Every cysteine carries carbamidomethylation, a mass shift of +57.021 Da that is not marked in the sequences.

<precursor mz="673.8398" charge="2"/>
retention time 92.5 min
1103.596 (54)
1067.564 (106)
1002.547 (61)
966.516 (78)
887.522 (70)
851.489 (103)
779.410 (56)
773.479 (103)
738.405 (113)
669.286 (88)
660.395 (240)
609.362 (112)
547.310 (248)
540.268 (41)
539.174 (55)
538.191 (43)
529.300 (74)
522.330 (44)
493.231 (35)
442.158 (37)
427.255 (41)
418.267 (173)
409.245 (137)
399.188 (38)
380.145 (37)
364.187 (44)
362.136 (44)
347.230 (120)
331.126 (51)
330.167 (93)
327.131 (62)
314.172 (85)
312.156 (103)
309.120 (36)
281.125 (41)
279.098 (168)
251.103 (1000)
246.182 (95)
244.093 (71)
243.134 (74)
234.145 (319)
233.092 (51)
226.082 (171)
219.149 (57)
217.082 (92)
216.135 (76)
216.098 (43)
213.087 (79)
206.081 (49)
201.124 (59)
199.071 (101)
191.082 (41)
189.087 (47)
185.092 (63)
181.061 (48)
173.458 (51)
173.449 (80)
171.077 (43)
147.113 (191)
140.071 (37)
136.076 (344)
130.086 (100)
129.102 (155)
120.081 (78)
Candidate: ENTDNLIEALSK - probable, 90%
Mods: none
Elemental formula: C56H95N15O23
Theoretical neutral mass: 1345.6725 Da
Precursor mass error: -5.5 ppm
Explained intensity: 40%
Protein: ABC transporter, substrate-binding protein (HMPREF0397_1683, D5REP8)
Protein positions: 299-310
Organism: Fusobacterium nucleatum
Residues the ladder does not order: E1-N2
Peak labels: 147.113 -> y1 | 234.145 -> y2 | 347.230 -> y3 | 418.267 -> y4 | 547.310 -> y5 | 660.395 -> y6 | 773.479 -> y7 | 887.522 -> y8 | 1002.547 -> y9 | 1103.596 -> y10 | 244.093 -> b2 | 129.102 -> y1-H2O | 130.086 -> y1-NH3 | 216.135 -> y2-H2O | 529.300 -> y5-H2O | 226.082 -> b2-H2O | 327.131 -> b3-H2O | 442.158 -> b4-H2O | 669.286 -> b6-H2O | 216.098 -> a2 | 314.172 -> int. IEA | 331.126 -> int. NTD | 427.255 -> int. LIEA

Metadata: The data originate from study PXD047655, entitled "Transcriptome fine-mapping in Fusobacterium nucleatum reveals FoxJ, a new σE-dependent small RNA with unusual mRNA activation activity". Species of origin: Fusobacterium nucleatum subsp. nucleatum ATCC 23726. Proteolysis was carried out with trypsin. Mass spectrometer: Orbitrap Fusion. Fragmentation method: HCD.